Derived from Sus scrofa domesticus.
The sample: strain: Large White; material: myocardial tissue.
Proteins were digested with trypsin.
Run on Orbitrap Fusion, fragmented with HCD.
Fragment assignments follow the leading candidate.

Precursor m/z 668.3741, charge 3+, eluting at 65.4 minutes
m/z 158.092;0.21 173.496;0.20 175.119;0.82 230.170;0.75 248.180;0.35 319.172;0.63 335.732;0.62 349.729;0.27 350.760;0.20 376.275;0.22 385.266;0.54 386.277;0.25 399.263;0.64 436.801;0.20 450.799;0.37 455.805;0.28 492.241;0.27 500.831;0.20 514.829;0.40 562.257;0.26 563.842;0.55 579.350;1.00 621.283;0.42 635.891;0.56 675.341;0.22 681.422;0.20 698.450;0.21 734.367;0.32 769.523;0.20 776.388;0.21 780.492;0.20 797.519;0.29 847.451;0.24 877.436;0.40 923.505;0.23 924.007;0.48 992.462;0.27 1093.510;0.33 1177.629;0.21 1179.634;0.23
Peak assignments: 175.119 [y1 +R] | 319.172 [y3 +SG] | 562.257 [y5 +QD] | 675.341 [y6 +L] | 776.388 [y7 +T] | 877.436 [y8 +T] | 992.462 [y9 +D] | 1093.510 [y10 +T] | 698.450 [b4] | 349.729 [b4++] | 797.519 [b5 +V] | 399.263 [b5++] | 455.805 [b6++ +I] | 563.842 [b8++ +TD] | 158.092 [y1-NH3] | 681.422 [b4-NH3] | 780.492 [b5-NH3] | 769.523 [a5] | 230.170 [tag ion]
What it could be:
1. [+229.1629]-RAQLVITDTTLQDSGR 99%
Chemical formula: C81[13C]4H148N25[15N]O29
Theoretical neutral mass: 2002.1010 Da
Error: -0.3 ppm
Bond coverage: 10 of 15
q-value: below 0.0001
Probable second peptide in the scan: [+229.1629]-K[+229.1629]LAEQELIETSER, 3+, precursor 668.72. Ions: 492.241 [y4] | 621.283 [y5] | 734.367 [y6] | 847.451 [y7]